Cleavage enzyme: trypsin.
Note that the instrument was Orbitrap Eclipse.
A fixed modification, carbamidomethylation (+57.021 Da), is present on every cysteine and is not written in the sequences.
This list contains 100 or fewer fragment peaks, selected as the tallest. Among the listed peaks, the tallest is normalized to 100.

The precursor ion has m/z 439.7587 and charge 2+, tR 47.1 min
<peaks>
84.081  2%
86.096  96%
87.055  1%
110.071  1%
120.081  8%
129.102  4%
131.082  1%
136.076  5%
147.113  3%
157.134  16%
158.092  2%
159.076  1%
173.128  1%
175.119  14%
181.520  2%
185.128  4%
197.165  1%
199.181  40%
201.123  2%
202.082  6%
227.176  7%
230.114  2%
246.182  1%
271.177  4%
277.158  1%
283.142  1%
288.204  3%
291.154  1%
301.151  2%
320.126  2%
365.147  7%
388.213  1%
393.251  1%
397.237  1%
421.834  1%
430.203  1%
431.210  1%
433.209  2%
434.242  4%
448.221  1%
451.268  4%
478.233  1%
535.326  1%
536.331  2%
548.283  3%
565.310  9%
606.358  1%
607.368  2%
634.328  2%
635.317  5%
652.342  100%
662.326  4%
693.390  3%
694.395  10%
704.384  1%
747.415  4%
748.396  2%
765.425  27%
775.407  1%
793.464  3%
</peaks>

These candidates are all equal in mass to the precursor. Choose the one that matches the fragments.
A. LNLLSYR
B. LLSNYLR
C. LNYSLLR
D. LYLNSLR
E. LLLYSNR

B, that is, LLSNYLR. The b and y ions that match come to 3 for A, 7 for B, 5 for C, 5 for D and 5 for E.

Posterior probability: 99%
Fragment matches: 86.096 imm(L/I), 87.055 imm(N), 136.076 imm(Y), 158.092 y1-NH3, 173.128 LS-CO internal, 175.119 y1, 199.181 a2, 201.123 LS internal, 202.082 SN internal, 227.176 b2, 271.177 y2-NH3, 288.204 y2, 365.147 SNY internal, 434.242 y3-NH3, 451.268 y3, 478.233 LSNY internal, 548.283 y4-NH3, 565.310 y4, 634.328 y5-H2O, 635.317 y5-NH3, 652.342 y5, 747.415 y6-H2O, 748.396 y6-NH3, 765.425 y6